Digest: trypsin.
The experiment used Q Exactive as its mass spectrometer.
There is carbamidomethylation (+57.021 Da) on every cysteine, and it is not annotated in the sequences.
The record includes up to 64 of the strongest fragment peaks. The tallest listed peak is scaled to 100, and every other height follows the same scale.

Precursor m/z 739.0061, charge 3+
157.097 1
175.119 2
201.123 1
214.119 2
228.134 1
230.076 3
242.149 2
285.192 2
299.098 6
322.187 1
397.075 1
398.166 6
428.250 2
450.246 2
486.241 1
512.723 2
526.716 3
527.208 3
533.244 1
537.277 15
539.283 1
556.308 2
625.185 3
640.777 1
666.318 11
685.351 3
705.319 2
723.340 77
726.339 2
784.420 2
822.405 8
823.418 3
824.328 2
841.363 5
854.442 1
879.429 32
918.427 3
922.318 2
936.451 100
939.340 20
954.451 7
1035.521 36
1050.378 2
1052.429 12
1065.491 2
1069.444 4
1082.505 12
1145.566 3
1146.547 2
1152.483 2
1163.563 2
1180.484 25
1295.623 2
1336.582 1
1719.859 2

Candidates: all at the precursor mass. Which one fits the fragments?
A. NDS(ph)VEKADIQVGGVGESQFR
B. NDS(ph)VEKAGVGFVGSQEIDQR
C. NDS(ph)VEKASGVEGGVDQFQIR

A, i.e. NDS(ph)VEKADIQVGGVGESQFR. The b and y ion matches total 19 for A, 6 for B and 6 for C.

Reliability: 99%
Ion assignments: int. VG 157.10, y1 175.12, int. VGG 214.12, int. QV 228.13, b2 230.08, int. IQ 242.15, b3-H3PO4 299.10, y2 322.19, b3 397.08, b4-H3PO4 398.17, int. VEKA 428.25, y3 450.25, b9++ 526.72, b5-H3PO4 527.21, y4 537.28, b5 625.19, y5 666.32, y6 723.34, b7-H3PO4 726.34, y7 822.41, b8-H3PO4 841.36, y8 879.43, b8-NH3 922.32, y9 936.45, b8 939.34, b9-H3PO4 954.45, y10 1035.52, b9 1052.43, b10-H3PO4 1082.51, y11-H2O 1145.57, y11-NH3 1146.55, a10 1152.48, b10 1180.48, b13-H3PO4 1295.62, b12 1336.58, y16 1719.86